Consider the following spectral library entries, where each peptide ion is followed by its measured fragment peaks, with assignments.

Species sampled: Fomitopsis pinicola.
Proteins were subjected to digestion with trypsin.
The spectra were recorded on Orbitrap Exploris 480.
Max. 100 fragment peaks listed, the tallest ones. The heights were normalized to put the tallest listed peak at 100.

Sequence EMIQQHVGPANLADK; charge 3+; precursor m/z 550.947
120.08 48
129.10 36 y1-H2O
130.09 20 y1-NH3
136.08 33
147.11 19 y1
167.08 69
173.13 17
185.09 29
215.14 23
226.54 100
226.57 73
233.10 30 a2
243.08 14 b2-H2O
249.10 20
261.09 20 b2
262.14 33 y2
377.16 20
400.23 29
511.28 21 y10^2
516.31 27
566.80 14 y11-NH3^2
622.31 17
630.33 21 y12-H2O^2
630.82 47 y12-NH3^2
643.32 15
714.36 25
728.39 21 y7
785.42 69 y8
861.42 24
884.48 26 y9
901.41 18
1021.56 19 y10
Posterior probability: 0.99

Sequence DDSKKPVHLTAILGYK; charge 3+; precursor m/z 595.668
120.08 8
129.10 100 y1-H2O
129.11 6
130.09 23 y1-NH3
136.07 4
136.08 22 Imm-Y
147.11 30 y1
153.10 7
161.64 4
167.09 8
174.25 4
177.68 4
183.15 6
185.06 5
187.14 6
195.09 16
198.12 4
201.11 5
215.14 4
216.14 12
219.15 7
222.09 4
226.53 13
226.56 66
229.10 15
231.06 6 b2
234.15 35
240.14 17
258.15 5
277.16 7
285.01 5
287.01 4
299.06 7
300.06 6
308.17 21
310.18 6 y2
328.17 13
330.94 5
333.21 11
355.07 15
356.07 15
357.07 27
358.15 10
367.20 11 y3
381.22 4
427.16 5
440.24 11
443.24 10
454.24 12 b8^2
462.76 4
471.24 17
480.28 7 y4
481.26 8
481.79 7
496.78 5
508.80 5
557.32 7
567.70 4
584.32 15
606.83 6
607.34 7
664.40 6 y6
670.41 7 y12^2
672.36 8
677.39 14
683.39 11
720.88 12
721.38 14
765.45 19 y7
775.44 7
806.42 11
807.44 6
878.55 6
879.53 6
943.49 7
1001.49 7
1113.59 8
Posterior probability: 0.99

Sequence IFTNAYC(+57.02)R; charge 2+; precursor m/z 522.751
120.08 82 Imm-F
129.10 100
130.09 20
136.08 42 Imm-Y
143.08 14
147.11 24
149.05 11
153.29 9
157.13 28
167.06 17
169.05 14
175.12 31 y1
178.05 22
184.27 10
185.13 19
198.09 11
210.03 14
224.07 11
226.15 43
226.54 58
226.57 41
226.59 9
233.16 57 a2
244.17 16
246.16 9
258.83 8
261.16 29 b2
281.05 11
283.05 12
287.14 10 int(TNA)
296.20 9
299.06 28
301.06 46
304.16 12
308.96 8
315.15 9
335.14 10
346.98 9
361.02 11
371.19 10
400.73 8
418.03 13
421.17 12
439.07 9
444.81 9
457.21 11 y7-H2O^2
498.22 10 y3
513.79 12
569.25 12 y4
583.79 9
590.31 14
683.30 27 y5
784.34 73 y6
794.33 12
800.45 25
931.41 27 y7
Posterior probability: 0.99